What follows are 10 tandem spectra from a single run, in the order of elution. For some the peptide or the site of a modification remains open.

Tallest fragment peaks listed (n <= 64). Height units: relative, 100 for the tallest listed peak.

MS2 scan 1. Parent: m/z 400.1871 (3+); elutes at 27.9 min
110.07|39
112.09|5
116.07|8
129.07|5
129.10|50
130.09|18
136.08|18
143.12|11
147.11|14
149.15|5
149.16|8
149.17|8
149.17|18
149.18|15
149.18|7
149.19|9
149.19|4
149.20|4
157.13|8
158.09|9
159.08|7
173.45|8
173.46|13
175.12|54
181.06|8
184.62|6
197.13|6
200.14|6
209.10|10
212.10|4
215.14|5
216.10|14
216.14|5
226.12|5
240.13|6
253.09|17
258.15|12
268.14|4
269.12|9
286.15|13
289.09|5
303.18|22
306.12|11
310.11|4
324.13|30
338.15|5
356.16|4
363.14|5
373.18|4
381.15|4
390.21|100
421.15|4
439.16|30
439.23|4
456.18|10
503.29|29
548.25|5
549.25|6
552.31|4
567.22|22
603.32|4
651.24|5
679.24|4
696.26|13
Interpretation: DAHN(+0.98)QELSQR
Certainty: almost certain, 98%
Theoretical neutral mass: 1197.5374 Da | Explained intensity: 55%
Interpreted peaks: y_1+ 175.12, y_2+ 303.18, y_3+ 390.21, y_4+ 503.29, b_3+ 324.13, b_4+ 439.16, b_5+ 567.22, b_6+ 696.26, y_1-NH3+ 158.09, y_2-NH3+ 286.15, y_3-NH3+ 373.18, b_3-H2O+ 306.12, b_4-H2O+ 421.15, b_6-NH3+ 679.24, a_2+ 159.08, AH internal 209.10, SQ internal 216.10, HN(+0.98) internal 253.09, HN(+0.98)Q internal 381.15, immonium H 110.07, immonium R-NH3 112.09

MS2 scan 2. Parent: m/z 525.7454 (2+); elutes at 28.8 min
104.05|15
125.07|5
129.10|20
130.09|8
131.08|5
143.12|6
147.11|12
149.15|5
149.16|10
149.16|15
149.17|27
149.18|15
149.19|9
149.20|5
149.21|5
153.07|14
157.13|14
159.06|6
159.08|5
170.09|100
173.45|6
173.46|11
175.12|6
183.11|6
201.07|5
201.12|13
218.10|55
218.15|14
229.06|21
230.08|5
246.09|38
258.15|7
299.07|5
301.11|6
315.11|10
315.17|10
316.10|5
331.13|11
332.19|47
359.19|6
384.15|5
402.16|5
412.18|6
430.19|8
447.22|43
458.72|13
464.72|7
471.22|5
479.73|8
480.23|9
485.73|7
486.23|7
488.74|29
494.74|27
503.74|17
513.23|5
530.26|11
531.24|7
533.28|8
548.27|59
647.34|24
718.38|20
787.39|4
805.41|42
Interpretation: NMSAVTN(+0.98)NAK
Certainty: highly likely, 90%
Lower-ranked matches: NMSAVTNN(+0.98)AK (less likely, 10%)
The fragments leave the site open.
Theoretical neutral mass: 1049.4812 Da | Explained intensity: 56%
Interpreted peaks, assuming the first: y_1+ 147.11, y_2+ 218.15, y_3+ 332.19, y_4+ 447.22, y_5+ 548.27, y_6+ 647.34, y_7+ 718.38, y_8+ 805.41, b_2+ 246.09, y_1-H2O+ 129.10, y_1-NH3+ 130.09, y_2-NH3+ 201.12, y_3-NH3+ 315.17, y_4-NH3+ 430.19, y_5-H2O+ 530.26, y_5-NH3+ 531.24, y_8-H2O+ 787.39, b_2-NH3+ 229.06, b_3-H2O+ 315.11, b_3-NH3+ 316.10, a_2+ 218.10, SA-CO internal 131.08, SA internal 159.08, N(+0.98)N internal 230.08, SAV internal 258.15, N(+0.98)NA internal 301.11, TN(+0.98)N internal 331.13, SAVT internal 359.19, TN(+0.98)NA internal 402.16, immonium M 104.05

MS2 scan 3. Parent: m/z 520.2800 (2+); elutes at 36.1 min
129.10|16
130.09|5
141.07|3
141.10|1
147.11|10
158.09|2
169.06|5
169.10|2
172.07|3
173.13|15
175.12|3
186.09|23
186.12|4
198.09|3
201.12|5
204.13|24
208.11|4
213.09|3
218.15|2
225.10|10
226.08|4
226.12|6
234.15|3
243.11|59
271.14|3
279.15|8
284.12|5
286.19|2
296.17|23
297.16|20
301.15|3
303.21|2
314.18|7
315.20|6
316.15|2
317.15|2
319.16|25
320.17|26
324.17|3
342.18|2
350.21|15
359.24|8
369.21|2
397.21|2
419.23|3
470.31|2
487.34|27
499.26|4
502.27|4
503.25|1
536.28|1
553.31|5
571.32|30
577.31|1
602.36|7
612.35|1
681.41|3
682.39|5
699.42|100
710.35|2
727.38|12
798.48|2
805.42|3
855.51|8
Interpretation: RYISGIDSK with an M+1 precursor
Certainty: less likely, 25%
Lower-ranked matches: another sequence or form (more likely than not, 75%)
Interpreted peaks: y_1+ 147.11, y_2+ 234.15, b_5+ 577.31, b_7+ 805.42, y_1-H2O+ 129.10, y_1-NH3+ 130.09, b_4-H2O+ 502.27

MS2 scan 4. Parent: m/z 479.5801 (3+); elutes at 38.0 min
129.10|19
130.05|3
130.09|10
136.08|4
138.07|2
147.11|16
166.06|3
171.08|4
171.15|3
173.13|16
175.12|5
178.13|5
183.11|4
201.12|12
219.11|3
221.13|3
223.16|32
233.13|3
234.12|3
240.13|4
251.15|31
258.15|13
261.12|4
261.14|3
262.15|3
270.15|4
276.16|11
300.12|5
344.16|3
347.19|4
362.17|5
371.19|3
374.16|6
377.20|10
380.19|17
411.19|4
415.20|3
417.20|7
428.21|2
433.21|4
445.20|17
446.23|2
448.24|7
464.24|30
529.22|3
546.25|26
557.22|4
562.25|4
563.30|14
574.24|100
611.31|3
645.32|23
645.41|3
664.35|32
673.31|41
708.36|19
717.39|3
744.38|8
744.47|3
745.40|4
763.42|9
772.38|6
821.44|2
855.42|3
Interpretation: RC(+57.02)GAEVVTVSTEK with an M+1 precursor
Certainty: almost certain, 99%
Theoretical neutral mass: 1434.7137 Da | Explained intensity: 67%
Interpreted peaks: y_1+ 147.11, y_2+ 276.16, y_3+ 377.20, y_4+ 464.24, y_5+ 563.30, y_6+ 664.35, y_7+ 763.42, b_3+ 374.16, b_4+ 445.20, b_5+ 574.24, b_6+ 673.31, b_7+ 772.38, b_12++ 645.32, y_1-H2O+ 129.10, y_1-NH3+ 130.09, y_2-H2O+ 258.15, y_4-H2O+ 446.23, b_5-NH3+ 557.22, b_8-H2O+ 855.42, b_8-H2O++ 428.21, a_4+ 417.20, a_5+ 546.25, a_7+ 744.38, VT-CO internal 173.13, VT-H2O internal 183.11, VT internal 201.12

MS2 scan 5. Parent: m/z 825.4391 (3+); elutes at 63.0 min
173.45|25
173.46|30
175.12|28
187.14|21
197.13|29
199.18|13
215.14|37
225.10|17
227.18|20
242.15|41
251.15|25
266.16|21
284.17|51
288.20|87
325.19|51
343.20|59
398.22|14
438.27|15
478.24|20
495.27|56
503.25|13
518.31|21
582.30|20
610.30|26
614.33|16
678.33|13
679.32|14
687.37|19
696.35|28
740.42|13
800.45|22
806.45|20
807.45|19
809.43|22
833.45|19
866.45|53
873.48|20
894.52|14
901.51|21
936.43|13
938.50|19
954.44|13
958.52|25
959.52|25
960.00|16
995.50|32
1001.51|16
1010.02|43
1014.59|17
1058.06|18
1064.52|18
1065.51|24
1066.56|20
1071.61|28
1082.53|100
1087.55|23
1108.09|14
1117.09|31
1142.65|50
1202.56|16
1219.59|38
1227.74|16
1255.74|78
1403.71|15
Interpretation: unassigned

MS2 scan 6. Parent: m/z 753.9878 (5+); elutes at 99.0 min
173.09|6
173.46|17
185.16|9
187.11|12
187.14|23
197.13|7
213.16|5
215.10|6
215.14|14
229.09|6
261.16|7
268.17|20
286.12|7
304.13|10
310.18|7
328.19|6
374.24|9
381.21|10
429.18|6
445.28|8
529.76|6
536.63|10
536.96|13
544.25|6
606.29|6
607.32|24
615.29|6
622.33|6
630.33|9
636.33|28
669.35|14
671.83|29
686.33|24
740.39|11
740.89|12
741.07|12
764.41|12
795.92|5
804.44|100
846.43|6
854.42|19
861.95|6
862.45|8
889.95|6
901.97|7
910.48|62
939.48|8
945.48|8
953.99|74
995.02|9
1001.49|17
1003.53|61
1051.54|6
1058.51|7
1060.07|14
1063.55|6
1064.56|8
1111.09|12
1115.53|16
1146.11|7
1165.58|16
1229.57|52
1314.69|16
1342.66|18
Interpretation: QLGMTRPAFGGN(+0.98)LMATIVSPDHRPQMATVRPGVMK
Certainty: about even, 45%
Lower-ranked matches: Q(+0.98)LGMTRPAFGGNLMATIVSPDHRPQMATVRPGVMK (less likely, 5%); another sequence or form (about even, 50%)
The fragments leave the site open.
Interpreted peaks, assuming the first: y_12+ 1314.69, y_14++ 804.44, y_14+++ 536.63, y_15++ 861.95, y_16++ 910.48, y_16+++ 607.32, y_17++ 953.99, y_17+++ 636.33, y_18++ 1003.53, y_18+++ 669.35, y_19++ 1060.07, y_21++ 1146.11, y_21+++ 764.41, y_14-NH3++ 795.92, y_16-NH3++ 901.97, y_17-NH3++ 945.48, y_18-NH3++ 995.02, AT internal 173.09, IV-CO internal 185.16, VS internal 187.11, TI-CO internal 187.14, TI-H2O internal 197.13, IV internal 213.16, TI internal 215.14, MAT-H2O internal 286.12, MAT internal 304.13, y_14+++ iso1 536.96, y_15++ iso1 862.45

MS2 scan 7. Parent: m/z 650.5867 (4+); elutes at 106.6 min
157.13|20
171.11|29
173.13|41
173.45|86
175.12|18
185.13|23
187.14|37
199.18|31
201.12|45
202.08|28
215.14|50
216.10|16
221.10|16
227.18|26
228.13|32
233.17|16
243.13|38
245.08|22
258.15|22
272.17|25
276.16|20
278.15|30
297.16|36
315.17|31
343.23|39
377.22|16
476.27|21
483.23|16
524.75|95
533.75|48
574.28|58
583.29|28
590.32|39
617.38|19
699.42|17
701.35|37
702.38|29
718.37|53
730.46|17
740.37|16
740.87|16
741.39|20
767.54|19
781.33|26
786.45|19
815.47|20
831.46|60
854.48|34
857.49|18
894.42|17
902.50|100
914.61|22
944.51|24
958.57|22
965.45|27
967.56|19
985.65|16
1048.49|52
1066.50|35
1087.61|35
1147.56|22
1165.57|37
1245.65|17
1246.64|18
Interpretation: unassigned

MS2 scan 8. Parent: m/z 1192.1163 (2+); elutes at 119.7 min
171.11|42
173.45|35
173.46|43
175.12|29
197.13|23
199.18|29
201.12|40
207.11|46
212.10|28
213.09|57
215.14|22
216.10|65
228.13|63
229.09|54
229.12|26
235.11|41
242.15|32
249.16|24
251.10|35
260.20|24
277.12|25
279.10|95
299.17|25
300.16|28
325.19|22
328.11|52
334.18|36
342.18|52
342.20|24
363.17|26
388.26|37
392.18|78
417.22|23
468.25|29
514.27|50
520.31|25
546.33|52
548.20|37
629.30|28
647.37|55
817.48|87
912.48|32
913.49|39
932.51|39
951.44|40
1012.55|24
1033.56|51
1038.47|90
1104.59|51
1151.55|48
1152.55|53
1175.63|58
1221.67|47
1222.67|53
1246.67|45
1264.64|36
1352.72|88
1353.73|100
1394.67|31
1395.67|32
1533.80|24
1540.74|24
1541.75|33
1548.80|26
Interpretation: YDIISGSLTWAAATN(+0.98)GLTGTGAIK with an M+1 precursor
Certainty: highly likely, 85%
Lower-ranked matches: another sequence or form (less likely, 15%)
Theoretical neutral mass: 2381.2115 Da | Explained intensity: 31%
Interpreted peaks: y_2+ 260.20, y_4+ 388.26, y_6+ 546.33, y_7+ 647.37, y_9+ 817.48, y_10+ 932.51, y_11+ 1033.56, y_12+ 1104.59, y_13+ 1175.63, y_14+ 1246.67, y_16+ 1533.80, b_2+ 279.10, b_3+ 392.18, a_2+ 251.10, GTG internal 216.10, GAI internal 242.15, DII internal 342.20

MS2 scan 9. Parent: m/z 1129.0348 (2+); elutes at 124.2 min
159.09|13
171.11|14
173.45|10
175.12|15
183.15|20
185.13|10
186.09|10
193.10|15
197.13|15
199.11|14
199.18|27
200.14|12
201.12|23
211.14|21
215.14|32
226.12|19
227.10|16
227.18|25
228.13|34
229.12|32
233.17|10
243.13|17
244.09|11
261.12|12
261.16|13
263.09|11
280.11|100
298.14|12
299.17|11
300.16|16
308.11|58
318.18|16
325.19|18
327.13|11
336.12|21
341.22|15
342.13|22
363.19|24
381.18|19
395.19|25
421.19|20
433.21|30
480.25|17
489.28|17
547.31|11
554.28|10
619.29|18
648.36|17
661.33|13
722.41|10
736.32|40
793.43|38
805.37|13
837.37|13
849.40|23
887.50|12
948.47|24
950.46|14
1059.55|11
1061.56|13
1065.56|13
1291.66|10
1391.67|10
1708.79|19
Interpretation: VEVTTPEEYM(+15.99)GDIIGDLNSR with an M+3 precursor
Certainty: more likely than not, 80%
Lower-ranked matches: another sequence or form (less likely, 20%)
Interpreted peaks: y_1+ 175.12, y_4+ 489.28, y_6+ 661.33, y_8+ 887.50, y_10+ 1059.55, b_2+ 229.12, y_14-H2O++ 805.37, a_2+ 201.12

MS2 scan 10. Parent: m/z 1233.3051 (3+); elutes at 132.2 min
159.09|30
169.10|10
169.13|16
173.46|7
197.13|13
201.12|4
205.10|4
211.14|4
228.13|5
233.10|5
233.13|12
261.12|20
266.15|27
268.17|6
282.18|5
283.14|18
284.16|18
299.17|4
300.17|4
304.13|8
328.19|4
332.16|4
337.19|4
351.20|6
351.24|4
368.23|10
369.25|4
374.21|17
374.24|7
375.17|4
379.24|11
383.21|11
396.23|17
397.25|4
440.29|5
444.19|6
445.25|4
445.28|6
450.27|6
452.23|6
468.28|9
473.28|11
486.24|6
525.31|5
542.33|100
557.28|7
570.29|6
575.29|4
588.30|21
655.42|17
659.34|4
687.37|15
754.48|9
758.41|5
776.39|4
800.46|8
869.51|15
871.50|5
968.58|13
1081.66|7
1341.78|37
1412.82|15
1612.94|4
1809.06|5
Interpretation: TMAASIEQNNDEN(+0.98)GIIWPVSIAPYIVDVIPANIK with an M+1 precursor
Certainty: about even, 40%
Lower-ranked matches: TMAASIEQNNDENGIIWPVSIAPYIVDVIPANIK with an M+2 precursor (less likely, 30%); TMAASIEQNN(+0.98)DENGIIWPVSIAPYIVDVIPANIK with an M+1 precursor (less likely, 5%); TMAASIEQN(+0.98)NDENGIIWPVSIAPYIVDVIPANIK with an M+1 precursor (less likely, 5%); another sequence or form (less likely, 20%)
Deamidation and a 13C precursor both add about 1 Da.
Interpreted peaks, assuming the first: y_3+ 374.24, y_4+ 445.28, y_5+ 542.33, y_6+ 655.42, y_7+ 754.48, y_8+ 869.51, y_9+ 968.58, y_10+ 1081.66, y_12+ 1341.78, y_13+ 1412.82, y_15+ 1612.94, y_17+ 1809.06, b_2+ 233.10, b_3+ 304.13, b_4+ 375.17, b_6+ 575.29, y_5-NH3+ 525.31, b_5-H2O+ 444.19, b_6-H2O+ 557.28, a_2+ 205.10, AP internal 169.10, PV-CO internal 169.13, PV internal 197.13, SI internal 201.12, IP internal 211.14, NI internal 228.13, PY-CO internal 233.13, PY internal 261.12, PVS-H2O internal 266.15, IAP internal 282.18, PAN internal 283.14, PVS internal 284.16, ANI internal 299.17, IW internal 300.17, IVD internal 328.19, APY internal 332.16, PYI internal 374.21, WPV internal 383.21, IPAN internal 396.23, PVSI internal 397.25, IAPY internal 445.25, PVSIA internal 468.28, PYIV internal 473.28, PYIVD internal 588.30, PYIVDV internal 687.37, immonium W 159.09

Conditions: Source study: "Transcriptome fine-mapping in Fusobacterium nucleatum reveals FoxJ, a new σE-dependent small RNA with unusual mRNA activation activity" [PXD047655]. Species: Fusobacterium nucleatum subsp. nucleatum ATCC 23726. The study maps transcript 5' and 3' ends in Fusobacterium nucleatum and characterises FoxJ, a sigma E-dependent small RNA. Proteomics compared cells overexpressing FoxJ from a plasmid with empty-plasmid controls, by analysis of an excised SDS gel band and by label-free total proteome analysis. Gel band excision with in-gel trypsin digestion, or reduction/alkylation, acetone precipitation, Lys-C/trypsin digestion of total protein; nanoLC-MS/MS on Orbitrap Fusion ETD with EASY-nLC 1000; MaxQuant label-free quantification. Sample details: strain: ATCC 23726; material: cells; genome: NZ_CP028109.1. Peptides were produced with trypsin as the protease. Instrument: Orbitrap Fusion (fragmentation by HCD).